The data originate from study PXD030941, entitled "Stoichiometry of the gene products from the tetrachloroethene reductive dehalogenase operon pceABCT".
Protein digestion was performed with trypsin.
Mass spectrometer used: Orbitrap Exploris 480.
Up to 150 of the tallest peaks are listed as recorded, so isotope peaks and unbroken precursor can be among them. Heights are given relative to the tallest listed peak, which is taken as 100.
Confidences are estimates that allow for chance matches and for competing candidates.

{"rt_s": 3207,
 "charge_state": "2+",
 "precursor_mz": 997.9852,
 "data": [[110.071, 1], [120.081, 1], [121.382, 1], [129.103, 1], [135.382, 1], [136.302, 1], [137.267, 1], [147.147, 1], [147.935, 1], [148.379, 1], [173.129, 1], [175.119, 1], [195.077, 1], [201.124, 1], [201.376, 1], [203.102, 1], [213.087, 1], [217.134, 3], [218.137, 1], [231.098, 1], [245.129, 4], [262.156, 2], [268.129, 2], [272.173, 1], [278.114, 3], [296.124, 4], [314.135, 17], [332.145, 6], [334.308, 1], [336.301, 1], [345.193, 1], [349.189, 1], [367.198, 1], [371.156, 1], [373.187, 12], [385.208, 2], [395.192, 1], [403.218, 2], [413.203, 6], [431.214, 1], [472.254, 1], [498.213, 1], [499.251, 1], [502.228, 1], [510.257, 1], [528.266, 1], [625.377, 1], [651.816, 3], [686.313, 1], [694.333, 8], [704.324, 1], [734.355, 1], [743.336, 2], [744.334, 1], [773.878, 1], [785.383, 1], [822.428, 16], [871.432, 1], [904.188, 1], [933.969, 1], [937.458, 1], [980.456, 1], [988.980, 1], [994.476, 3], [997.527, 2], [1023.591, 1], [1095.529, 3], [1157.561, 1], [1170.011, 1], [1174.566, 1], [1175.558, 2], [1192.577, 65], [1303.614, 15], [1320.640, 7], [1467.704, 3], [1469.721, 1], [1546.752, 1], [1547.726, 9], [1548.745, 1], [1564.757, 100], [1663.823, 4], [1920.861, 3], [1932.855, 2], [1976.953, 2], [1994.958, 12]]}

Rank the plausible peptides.
ETTVPFQPTGDKPVYC(+57.02)R [confident]

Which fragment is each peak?
y1 = 175.119 | y3 = 498.213 | y5 = 694.333 | y6 = 822.428 | y7 = 937.458 | y8 = 994.476 | y9 = 1095.529 | y10 = 1192.577 | y11 = 1320.640 | y12 = 1467.704 | y12++ = 734.355 | y13 = 1564.757 | y14 = 1663.823 | b2 = 231.098 | b3 = 332.145 | b4 = 431.214 | b5 = 528.266 | y10-H2O = 1174.566 | y10-NH3 = 1175.558 | y11-NH3 = 1303.614 | y11-H2O++ = 651.816 | y13-H2O = 1546.752 | y13-NH3 = 1547.726 | y13-H2O++ = 773.878 | b2-H2O = 213.087 | b3-H2O = 314.135 | b4-H2O = 413.203 | b5-H2O = 510.257 | b7-H2O = 785.383 | a2 = 203.102 | a4 = 403.218 | parent-H2O++ = 988.980 | parent = 1994.958 | internal TV-CO = 173.129 | internal TV = 201.124 | internal PF-CO = 217.134 | internal PF = 245.129 | internal PTGD = 371.156 | internal PFQ = 373.187 | internal VPFQ = 472.254 | internal PTGDK = 499.251 | immonium F = 120.081 | internal PF-CO iso1 = 218.137

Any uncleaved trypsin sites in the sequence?
No missed cleavages.